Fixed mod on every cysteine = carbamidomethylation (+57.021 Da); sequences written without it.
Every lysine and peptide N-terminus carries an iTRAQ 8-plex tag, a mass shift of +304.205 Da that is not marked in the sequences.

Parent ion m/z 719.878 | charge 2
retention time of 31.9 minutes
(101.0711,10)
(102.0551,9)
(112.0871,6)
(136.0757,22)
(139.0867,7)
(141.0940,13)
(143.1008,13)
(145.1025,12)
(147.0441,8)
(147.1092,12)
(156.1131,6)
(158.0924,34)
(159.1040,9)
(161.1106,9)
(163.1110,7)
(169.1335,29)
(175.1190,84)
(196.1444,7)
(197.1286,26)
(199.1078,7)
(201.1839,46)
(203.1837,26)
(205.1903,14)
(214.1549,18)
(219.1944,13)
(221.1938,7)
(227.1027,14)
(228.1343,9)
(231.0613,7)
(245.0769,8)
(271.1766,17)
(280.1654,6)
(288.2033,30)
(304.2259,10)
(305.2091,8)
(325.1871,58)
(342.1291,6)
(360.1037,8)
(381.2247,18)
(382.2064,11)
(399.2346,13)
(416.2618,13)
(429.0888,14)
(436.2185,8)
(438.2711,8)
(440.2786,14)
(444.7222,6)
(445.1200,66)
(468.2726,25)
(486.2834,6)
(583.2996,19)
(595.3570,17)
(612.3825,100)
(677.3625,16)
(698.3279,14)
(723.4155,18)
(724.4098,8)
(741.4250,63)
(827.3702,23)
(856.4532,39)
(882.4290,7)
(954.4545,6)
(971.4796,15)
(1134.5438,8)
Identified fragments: imm(Q) 101.0711, imm(E) 102.0551, imm(R-NH3) 112.0871, imm(Y) 136.0757, y1-NH3 158.0924, internal-PV-CO 169.1335, y1 175.1190, internal-PV 197.1286, internal-EP-CO 199.1078, internal-EP 227.1027, internal-VQ 228.1343, internal-N(deam)D 231.0613, internal-DE 245.0769, y2-NH3 271.1766, y2 288.2033, tag ion 305.2091, internal-PVQ 325.1871, internal-DEP 342.1291, internal-N(deam)DE 360.1037, y3-NH3 399.2346, y3 416.2618, internal-PVQI 438.2711, a1 440.2786, b1 468.2726, b2 583.2996, y5-NH3 595.3570, y5 612.3825, b3 698.3279, y6-H2O 723.4155, y6-H2O 13C 724.4098, y6 741.4250, b4 827.3702, y7 856.4532, y8-NH3 954.4545, y8 971.4796
Interpretation: YN(deam)DEPVQIR
Estimated probability: 99%
Modifications: deamidation on N2 | Chemical formula: C56[13C]7H99N16[15N]O21 | Theoretical neutral mass: 1437.7407 Da | Bonds covered: 7 of 8 | Neutral mass: 1437.741 Da

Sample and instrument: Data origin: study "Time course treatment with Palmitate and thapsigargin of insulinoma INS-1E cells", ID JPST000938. Origin (species): Rattus rattus. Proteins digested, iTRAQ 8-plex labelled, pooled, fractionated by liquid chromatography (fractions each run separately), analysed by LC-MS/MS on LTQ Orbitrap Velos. Sample details: material: INS-1E insulinoma cells; strain: INS-1E. Digestion: trypsin. Spectra were recorded on LTQ Orbitrap Velos using HCD fragmentation.